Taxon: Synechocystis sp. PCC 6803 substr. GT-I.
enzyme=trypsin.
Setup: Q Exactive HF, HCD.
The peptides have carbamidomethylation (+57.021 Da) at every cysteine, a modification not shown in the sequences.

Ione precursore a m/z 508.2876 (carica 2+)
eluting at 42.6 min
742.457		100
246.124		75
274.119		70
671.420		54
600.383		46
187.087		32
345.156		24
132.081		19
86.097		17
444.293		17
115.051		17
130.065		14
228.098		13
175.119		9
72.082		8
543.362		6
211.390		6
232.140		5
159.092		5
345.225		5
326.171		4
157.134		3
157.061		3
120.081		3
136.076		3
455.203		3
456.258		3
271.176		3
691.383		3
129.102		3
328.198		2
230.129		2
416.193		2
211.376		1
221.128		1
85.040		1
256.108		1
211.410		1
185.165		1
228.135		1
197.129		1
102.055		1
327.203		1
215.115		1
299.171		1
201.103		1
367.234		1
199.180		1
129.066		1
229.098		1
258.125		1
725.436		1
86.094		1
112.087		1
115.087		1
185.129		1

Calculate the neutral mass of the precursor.
The neutral mass is 1014.561 Da, from (m/z − 1.00728) × 2.

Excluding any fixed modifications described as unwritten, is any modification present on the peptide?
Nope.

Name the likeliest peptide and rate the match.
SWAAGVVLGR, probability 0.99

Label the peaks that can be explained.
175.12 (y1); 232.14 (y2); 345.23 (y3); 444.29 (y4); 543.36 (y5); 600.38 (y6); 671.42 (y7); 742.46 (y8); 274.12 (b2); 345.16 (b3); 416.19 (b4); 215.12 (y2-NH3); 328.20 (y3-NH3); 725.44 (y8-NH3); 456.26 (y9-NH3 2+); 256.11 (b2-H2O); 455.20 (b5-H2O); 246.12 (a2); 129.07 (internal AG); 228.14 (internal AGV); 230.13 (internal WA-CO); 258.13 (internal WA); 299.17 (internal AAGV); 327.20 (internal AGVV); 72.08 (V immonium); 86.10 (L/I immonium); 112.09 (R-NH3 immonium); 159.09 (W immonium)

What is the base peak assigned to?
The m/z 742.457 peak is y8, meaning the last 8 residues (AAGVVLGR), charge 1+.

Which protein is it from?
Phenylalanine--tRNA ligase beta subunit (pheT, P74296), residues 40 to 49.

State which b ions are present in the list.
b2, b3 and b4.

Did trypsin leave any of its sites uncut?
No site was missed.